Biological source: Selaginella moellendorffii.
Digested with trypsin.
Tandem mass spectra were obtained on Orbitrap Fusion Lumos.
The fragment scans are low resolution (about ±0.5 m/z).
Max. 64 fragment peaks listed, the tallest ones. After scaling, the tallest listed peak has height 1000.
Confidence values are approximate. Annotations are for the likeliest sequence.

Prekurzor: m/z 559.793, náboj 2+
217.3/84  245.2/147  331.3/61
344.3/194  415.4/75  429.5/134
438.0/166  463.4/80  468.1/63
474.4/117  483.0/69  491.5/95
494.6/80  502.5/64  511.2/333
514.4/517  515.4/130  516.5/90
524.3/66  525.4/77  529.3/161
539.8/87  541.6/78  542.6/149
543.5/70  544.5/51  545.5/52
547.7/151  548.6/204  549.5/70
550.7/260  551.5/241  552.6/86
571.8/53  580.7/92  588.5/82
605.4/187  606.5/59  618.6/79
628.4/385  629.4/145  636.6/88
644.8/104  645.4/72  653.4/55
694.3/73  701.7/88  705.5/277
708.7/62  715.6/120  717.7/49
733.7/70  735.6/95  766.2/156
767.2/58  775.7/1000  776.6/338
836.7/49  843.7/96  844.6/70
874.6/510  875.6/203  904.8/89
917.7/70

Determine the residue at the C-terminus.
R (arginine).

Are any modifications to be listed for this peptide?
No modification to report.

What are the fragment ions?
m/z 514.4: y4
m/z 628.4: y5 +N
m/z 775.7: y6 +F
m/z 874.6: y7 +V
m/z 438.0: y7++
m/z 494.6: y8++ +L
m/z 245.2: b2 +ML
m/z 344.3: b3 +V
m/z 491.5: b4 +F
m/z 605.4: b5 +N
m/z 588.5: b5-NH3
m/z 217.3: a2
m/z 463.4: a4
m/z 515.4: y4 13C
m/z 606.5: b5 13C
m/z 629.4: y5 13C
m/z 776.6: y6 13C
m/z 875.6: y7 13C

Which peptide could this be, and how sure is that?
MLVFNPQNR (99%)

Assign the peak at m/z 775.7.
Assignment for m/z 775.7: y6, i.e. the last 6 residues (FNPQNR), charge 1+.

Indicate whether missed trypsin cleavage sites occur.
Zero missed sites.